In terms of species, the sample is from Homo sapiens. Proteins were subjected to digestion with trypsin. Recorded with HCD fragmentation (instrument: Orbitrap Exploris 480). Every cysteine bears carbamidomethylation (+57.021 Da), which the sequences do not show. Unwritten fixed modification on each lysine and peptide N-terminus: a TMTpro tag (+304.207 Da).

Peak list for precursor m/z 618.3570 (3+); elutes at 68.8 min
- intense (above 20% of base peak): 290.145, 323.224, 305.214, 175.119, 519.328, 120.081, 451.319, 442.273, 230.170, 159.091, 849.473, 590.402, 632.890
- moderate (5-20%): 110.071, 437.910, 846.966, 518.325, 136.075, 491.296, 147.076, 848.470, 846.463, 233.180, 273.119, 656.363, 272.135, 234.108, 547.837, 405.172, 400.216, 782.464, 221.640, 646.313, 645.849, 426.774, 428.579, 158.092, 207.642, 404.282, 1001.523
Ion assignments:
290.145: y(2)
305.214: intact tag
175.119: y(1)
632.890: b(6)++
491.296: b(3)++
273.119: y(2)-NH3
272.135: y(2)-H2O
547.837: b(4)++
405.172: y(3)
782.464: b(9)++
646.313: y(6)
426.774: b(2)++
158.092: y(1)-NH3
1001.523: y(9)
Proposed peptides: {"KDEILGIAN(+0.98)N(+0.98)R": 0.99}
Modifications: deamidation on N9 and deamidation on N10
Precursor mass error: -3.2 ppm
Cleavages seen: 8 of 10
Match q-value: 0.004
Taxon: Homo sapiens
Measured neutral mass: 1852.049 Da
Residues whose order the peaks leave open: K1-D2, I7-A8